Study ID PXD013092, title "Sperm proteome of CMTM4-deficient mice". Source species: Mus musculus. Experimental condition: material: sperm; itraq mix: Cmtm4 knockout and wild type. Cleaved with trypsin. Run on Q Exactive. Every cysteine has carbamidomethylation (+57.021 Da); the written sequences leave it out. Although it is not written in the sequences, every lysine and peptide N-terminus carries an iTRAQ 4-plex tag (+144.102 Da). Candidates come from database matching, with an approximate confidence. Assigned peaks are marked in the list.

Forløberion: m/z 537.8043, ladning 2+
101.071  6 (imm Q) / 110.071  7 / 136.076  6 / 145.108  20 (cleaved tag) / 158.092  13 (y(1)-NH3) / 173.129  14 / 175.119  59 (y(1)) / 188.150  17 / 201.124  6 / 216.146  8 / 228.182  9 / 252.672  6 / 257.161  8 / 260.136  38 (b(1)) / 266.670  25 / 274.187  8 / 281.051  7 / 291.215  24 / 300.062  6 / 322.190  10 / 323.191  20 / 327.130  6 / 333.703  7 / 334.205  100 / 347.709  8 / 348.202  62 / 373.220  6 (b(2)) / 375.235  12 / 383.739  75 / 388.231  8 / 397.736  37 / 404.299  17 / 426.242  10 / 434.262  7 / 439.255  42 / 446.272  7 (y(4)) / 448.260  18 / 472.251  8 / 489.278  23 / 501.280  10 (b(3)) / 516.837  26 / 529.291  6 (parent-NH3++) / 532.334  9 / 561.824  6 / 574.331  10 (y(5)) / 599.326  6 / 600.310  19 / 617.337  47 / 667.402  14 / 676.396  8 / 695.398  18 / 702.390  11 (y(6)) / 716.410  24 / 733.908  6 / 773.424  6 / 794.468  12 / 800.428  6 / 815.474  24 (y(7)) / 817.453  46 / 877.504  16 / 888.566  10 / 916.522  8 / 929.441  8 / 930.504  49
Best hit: DLQQSIAR - 98%
Mods: only the fixed ones
Calculated monoisotopic mass: 1073.5951 Da
Bonds covered: 5 of 7
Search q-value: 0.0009
Source protein: Programmed cell death 6-interacting protein (Pdcd6ip, Q9WU78)
Residues: 708-715
Taxon: Mus musculus
Neutral mass: 1073.594 Da